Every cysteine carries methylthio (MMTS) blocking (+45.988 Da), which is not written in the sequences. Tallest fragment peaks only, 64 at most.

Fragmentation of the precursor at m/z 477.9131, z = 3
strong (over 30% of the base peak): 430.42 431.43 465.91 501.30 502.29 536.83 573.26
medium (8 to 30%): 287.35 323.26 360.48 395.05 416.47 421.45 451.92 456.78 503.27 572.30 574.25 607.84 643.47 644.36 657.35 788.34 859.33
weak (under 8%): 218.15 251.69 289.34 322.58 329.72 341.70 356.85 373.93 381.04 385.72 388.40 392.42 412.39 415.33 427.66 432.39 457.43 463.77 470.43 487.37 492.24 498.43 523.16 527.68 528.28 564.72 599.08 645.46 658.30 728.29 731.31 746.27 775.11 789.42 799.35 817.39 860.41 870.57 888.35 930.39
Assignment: LREEEMAAAAAAAK
Est. probability: 99%
Calculated monoisotopic mass: 1430.7188 Da | Precursor mass error: -0.9 ppm | Matched intensity: 75% | Backbone bonds with an ion: 10 of 13 | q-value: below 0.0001 | Protein match: Ribosomal protein L3 (BEMITA_LOCUS11336, A0A9P0AJ42) | Protein positions: 399-412 | Organism: Bemisia tabaci | Stretches of unproven order: L1-E4
Peak assignments:
218.15  y2 +AK
502.29  y6
573.26  y7 +A
287.35  y7²⁺
644.36  y8 +A
388.40  y9²⁺ +M
528.28  b4
657.35  b5 +E
788.34  b6 +M
395.05  b6²⁺
859.33  b7 +A
430.42  b7²⁺
930.39  b8 +A
465.91  b8²⁺
501.30  b9²⁺ +A
536.83  b10²⁺ +A
572.30  b11²⁺ +A
607.84  b12²⁺ +A
643.47  b13²⁺ +A
421.45  b7-H2O²⁺
456.78  b8-H2O²⁺
503.27  y6 iso1
574.25  y7 iso1
645.46  y8 iso1
658.30  b5 iso1
789.42  b6 iso1
860.41  b7 iso1

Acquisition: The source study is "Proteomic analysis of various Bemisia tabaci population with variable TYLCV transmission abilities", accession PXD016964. In terms of species, the sample is from Bemisia tabaci. Sample details: material: whole adult insects; medium: cotton seedlings. Digestion: trypsin. Spectra from LTQ Orbitrap Velos. Fragments were measured at unit resolution, so match them within 0.5 m/z.